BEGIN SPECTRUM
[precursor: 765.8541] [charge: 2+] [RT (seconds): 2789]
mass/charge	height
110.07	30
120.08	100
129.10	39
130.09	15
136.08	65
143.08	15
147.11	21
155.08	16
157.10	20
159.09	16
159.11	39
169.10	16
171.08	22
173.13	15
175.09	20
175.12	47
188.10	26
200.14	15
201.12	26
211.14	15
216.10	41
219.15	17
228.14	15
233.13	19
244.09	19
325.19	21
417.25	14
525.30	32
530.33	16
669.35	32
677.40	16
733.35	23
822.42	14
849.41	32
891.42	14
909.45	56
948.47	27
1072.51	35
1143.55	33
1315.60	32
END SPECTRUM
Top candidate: NTGDAYSFNWSIR (confident)
Formula: C68H95N19O22; Error: +2.4 ppm; Explained intensity: 48%; Bond coverage: 6 of 12; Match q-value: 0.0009; Measured neutral mass: 1529.694 Da
Assigned peaks: immonium F (120.08); immonium Y (136.08); immonium W (159.09); int(SI-28) (173.13); y1 (175.12); a2 (188.10); int(SI) (201.12); b2 (216.10); int(GDA) (244.09); y6 (822.42); y7 (909.45); y8 (1072.51); y9 (1143.55); y11 (1315.60)

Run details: The enzyme used for digestion was trypsin. MS instrument: Q Exactive | fragmentation: HCD.